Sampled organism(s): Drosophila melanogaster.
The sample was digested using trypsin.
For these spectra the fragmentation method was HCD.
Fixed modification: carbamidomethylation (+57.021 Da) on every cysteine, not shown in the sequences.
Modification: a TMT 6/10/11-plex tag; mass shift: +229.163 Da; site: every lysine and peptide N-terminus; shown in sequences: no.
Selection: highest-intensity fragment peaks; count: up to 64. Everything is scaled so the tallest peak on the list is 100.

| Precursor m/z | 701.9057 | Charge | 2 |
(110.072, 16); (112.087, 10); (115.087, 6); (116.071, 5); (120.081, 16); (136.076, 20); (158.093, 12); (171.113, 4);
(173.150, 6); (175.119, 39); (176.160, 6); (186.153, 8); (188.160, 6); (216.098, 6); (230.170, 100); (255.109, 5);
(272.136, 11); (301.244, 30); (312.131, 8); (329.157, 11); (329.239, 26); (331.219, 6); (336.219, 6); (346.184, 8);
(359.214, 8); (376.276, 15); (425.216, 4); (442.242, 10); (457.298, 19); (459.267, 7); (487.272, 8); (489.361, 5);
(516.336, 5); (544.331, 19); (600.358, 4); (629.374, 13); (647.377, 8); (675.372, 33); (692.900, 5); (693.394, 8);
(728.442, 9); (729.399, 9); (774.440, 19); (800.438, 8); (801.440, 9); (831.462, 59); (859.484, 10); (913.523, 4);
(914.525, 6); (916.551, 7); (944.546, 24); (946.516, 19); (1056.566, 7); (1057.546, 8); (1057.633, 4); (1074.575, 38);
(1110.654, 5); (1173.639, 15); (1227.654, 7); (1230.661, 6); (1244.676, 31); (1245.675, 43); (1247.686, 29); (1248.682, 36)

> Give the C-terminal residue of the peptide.
Arginine, i.e. R.

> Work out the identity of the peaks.
y1 175.119 | y3 346.184 | y4 459.267 | y6 629.374 | y7 728.442 | y8 859.484 | y9 946.516 | y10 1074.575 | b1 329.239 | b2 457.298 | b3 544.331 | b4 675.372 | b5 774.440 | b6 831.462 | b7 944.546 | b8 1057.633 | y1-17 158.093 | y2-17 272.136 | y3-17 329.157 | y4-17 442.242 | y10-18 1056.566 | y10-17 1057.546 | a1 301.244 | a3 516.336 | a4 647.377 | a7 916.551 | precursor-18^2 692.900 | precursor-17^2 693.394 | int. GI 171.113 | int. QS 216.098 | immonium R-17 112.087 | whole tag 230.170

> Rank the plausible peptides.
VQSMVGIIGNR
Confidence in the match: near certain, 99%

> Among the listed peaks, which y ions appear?
y1, y3, y4, y6, y7, y8, y9 and y10.